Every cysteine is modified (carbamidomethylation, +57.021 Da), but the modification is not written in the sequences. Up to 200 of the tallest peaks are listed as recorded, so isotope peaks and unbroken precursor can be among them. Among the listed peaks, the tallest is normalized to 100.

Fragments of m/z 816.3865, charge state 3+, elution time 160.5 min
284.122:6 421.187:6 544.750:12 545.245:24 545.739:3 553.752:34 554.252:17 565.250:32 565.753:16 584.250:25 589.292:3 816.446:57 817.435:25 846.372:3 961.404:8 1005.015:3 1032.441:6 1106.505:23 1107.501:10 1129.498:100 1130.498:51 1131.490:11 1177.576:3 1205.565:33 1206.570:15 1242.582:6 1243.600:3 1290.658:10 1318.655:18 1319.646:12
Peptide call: QWRDVSYNGVIPADYVYCNK
Estimated confidence: 90%
PTMs: only the fixed ones | Formula: C110H159N29O33S | Theoretical neutral mass: 2446.1376 Da | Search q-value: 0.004 | Protein: Uncharacterized protein (PP_5517, A0A140FW72) | Location: 25-44 | Species: Pseudomonas putida | Precursor neutral mass: 2446.138 Da | Specificity: one end was not made by the enzyme | Residues whose order the peaks leave open: Q1-G9, Y15-V16, C18-K20
Assigned peaks: y9 at 1129.498; y9 13C at 1130.498; b9^2+ at 553.752; b10 at 1205.565; y9^2+ at 565.250; y4 at 584.250; b9-17^2+ at 545.245; b9 at 1106.505; b11 at 1318.655; b9^2+ 13C at 554.252; y9^2+ 13C at 565.753; b10 13C at 1206.570; b9-18^2+ at 544.750; a11 at 1290.658; b9 13C at 1107.501; y7 at 961.404; y8 at 1032.441; y3 at 421.187; PAD internal at 284.122; y10 at 1242.582; a10 at 1177.576; y6 at 846.372

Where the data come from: Sample source (organism): Pseudomonas putida KT2440. Sample details: strain: PaW85 (KT2440 isogenic); material: whole cells; genotype: rluA deletion; medium: M9 glucose + casamino acids; time: mid-log phase. The proteins underwent trypsin digestion. Spectra from LTQ Orbitrap XL.